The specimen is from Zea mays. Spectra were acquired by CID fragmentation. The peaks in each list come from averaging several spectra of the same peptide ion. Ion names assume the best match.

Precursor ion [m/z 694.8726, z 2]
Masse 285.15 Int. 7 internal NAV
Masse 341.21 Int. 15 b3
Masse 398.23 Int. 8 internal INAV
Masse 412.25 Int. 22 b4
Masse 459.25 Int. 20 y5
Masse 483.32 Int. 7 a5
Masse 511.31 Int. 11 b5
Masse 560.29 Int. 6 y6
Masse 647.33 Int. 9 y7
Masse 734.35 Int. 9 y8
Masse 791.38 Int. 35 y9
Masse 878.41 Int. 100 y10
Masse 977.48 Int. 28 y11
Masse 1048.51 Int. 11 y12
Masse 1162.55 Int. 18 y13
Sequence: LINAVSGSSTPGSAK
Estimated probability: 99%
Chemical formula: C58H101N17O22; Bonds covered: 9 of 14; Order not shown by the fragments: P11-K15